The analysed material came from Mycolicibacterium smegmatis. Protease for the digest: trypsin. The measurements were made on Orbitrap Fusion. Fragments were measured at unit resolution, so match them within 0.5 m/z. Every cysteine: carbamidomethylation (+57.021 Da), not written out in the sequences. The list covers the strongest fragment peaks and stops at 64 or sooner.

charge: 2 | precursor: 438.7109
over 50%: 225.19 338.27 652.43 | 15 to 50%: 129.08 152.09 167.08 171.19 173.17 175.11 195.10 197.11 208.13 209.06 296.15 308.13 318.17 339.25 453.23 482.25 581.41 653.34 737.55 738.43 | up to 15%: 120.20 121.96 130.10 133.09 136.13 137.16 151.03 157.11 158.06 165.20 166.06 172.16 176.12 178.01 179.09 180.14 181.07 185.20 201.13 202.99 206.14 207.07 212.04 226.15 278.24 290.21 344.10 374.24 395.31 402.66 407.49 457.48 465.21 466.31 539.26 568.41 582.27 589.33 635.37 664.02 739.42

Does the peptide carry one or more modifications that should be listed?
Negative.

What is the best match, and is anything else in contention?
- SHAVFCR | 0.99

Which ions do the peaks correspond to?
imm F (120.20); y_1-18 (157.11); y_1 (175.11); a_2 (197.11); b_2-18 (207.07); b_2 (225.19); b_3-18 (278.24); b_3 (296.15); y_2-17 (318.17); b_4 (395.31); y_3 (482.25); y_4 (581.41); y_4 M+1 (582.27); y_5-17 (635.37); y_5 (652.43); y_5 M+1 (653.34)

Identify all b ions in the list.
b2, b3 and b4.

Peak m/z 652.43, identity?
The signal at m/z 652.43 corresponds to y_5, namely the last 5 residues (AVFCR), charge 1+.

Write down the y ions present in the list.
y1, y3, y4 and y5.

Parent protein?
Acyl-acyl-carrier protein desaturase DesA2 (desA2, I7GF12), residues 161 to 167.